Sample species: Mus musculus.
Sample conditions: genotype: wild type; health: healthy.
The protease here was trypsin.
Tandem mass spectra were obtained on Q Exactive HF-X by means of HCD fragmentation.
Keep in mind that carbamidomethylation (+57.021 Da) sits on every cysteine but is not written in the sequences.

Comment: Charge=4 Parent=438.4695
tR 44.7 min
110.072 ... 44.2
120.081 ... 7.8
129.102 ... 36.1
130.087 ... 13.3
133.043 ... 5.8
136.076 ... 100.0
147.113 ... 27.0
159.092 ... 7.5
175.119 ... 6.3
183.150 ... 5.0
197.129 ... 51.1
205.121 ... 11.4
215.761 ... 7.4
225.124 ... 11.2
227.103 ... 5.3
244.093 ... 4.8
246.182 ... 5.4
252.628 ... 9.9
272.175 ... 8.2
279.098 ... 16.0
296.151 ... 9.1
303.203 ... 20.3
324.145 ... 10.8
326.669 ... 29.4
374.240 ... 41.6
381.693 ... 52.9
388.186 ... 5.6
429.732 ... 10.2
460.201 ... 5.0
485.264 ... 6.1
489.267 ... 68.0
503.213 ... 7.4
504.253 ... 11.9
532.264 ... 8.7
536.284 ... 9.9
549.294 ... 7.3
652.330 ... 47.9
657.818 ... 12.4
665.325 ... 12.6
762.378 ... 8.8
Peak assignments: y_1 +K at 147.113, y_4 +PME at 504.253, y_4^2 at 252.628, y_8^2 at 485.264, y_10^2 +GA at 549.294, y_12^2 +GC at 657.818, b_2 +HW at 324.145, b_8^2 at 460.201, y_1-H2O at 129.102, y_1-NH3 at 130.087, a_2 at 296.151, immonium H at 110.072, immonium C(cam) at 133.043, immonium W at 159.092
Peptide call: HWIGCGAHLSKPMEK
Est. probability: 0.99
Elemental formula: C77H119N23O20S2; Calculated mass: 1749.8443 Da; Mass error: +2.6 ppm; Explained intensity: 27%; Cleavages seen: 7 of 14; From protein: Small ribosomal subunit protein bS16m (Mrps16, Q9CPX7); Location: 75-89; Observed mass: 1749.849 Da; Order not shown by the fragments: H1-W2, G4-C5, G6-A7, L9-K11, P12-E14